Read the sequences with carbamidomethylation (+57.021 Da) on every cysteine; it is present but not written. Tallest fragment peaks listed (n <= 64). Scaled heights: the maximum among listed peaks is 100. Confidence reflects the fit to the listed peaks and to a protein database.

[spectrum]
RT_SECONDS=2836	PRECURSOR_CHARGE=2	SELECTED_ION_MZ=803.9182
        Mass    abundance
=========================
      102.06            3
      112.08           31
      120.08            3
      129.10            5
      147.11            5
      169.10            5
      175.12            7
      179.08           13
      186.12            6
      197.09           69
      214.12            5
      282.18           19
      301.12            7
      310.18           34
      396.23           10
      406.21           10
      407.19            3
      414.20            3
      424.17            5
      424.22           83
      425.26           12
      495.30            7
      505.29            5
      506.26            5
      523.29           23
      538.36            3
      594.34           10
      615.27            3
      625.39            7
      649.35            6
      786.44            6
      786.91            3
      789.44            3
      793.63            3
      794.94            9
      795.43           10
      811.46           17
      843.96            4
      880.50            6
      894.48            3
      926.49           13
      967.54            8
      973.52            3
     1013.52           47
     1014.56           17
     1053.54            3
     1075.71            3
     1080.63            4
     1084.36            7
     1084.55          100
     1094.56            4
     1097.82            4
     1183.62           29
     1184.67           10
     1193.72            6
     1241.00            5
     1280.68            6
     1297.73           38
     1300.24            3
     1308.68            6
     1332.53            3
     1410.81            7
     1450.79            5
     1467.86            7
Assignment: [Acetyl]-PGINVASDWSIHLR (0.99)
Modifications: acetylation on the N-terminus
Chemical formula: C72H111N21O21
Calculated mass: 1605.8263 Da
Protein match: Neutral alpha-glucosidase AB (GANAB, Q14697)
Species: Homo sapiens
Assignments:
  112.08 a1
  169.10 a2
  175.12 y1
  179.08 b2-H2O
  186.12 int NV-CO
  197.09 b2
  214.12 int NV
  282.18 a3
  310.18 b3
  406.21 b4-H2O
  407.19 b4-NH3
  424.22 b4
  425.26 y3
  505.29 b5-H2O
  506.26 b5-NH3
  523.29 b5
  538.36 y4
  811.46 y6
  926.49 y7
  1013.52 y8
  1084.55 y9
  1183.62 y10

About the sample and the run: Source organism: Homo sapiens. Digested with trypsin. Fragmentation: HCD.